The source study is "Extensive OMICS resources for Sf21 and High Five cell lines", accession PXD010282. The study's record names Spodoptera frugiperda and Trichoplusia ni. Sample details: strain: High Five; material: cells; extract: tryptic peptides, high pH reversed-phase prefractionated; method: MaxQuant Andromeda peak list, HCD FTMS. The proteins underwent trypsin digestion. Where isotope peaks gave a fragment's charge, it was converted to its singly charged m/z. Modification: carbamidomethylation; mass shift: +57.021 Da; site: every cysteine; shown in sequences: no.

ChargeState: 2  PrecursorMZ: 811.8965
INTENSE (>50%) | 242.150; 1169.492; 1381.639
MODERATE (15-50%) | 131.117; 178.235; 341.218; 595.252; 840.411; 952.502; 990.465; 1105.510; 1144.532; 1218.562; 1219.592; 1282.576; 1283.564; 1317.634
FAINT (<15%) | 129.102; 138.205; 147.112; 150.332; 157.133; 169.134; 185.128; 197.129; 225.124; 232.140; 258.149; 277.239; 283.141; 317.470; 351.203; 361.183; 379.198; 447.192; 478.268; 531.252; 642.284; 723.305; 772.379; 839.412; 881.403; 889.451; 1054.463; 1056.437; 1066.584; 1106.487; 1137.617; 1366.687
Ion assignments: y2 +GR 232.140; y3 +E 361.183; y5 +SM(ox) 595.252; y6 +Q 723.305; y8 +W(diox)L 1054.463; y9 +D 1169.492; y10 +L 1282.576; y11 +V 1381.639; b2 +IQ 242.150; b3 +V 341.218; y5-CH4SO 531.252; y8-CH4SO 990.465; b2-NH3 225.124
Leading candidate: IQVLDW(diox)LQSM(ox)EGR
Confidence: probable
Modifications: dioxidation on W6 and oxidation on M10
Matched intensity: 45%
Bond coverage: 8 of 12
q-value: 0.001
Protein: Uncharacterized protein LOC113494126 isoform X1 (LOC113494126, A0A7E5VIJ3)
Taxon: Trichoplusia ni
Observed mass: 1621.778 Da
Residues the ladder does not order: I1-Q2, W6-L7, S9-M10, G12-R13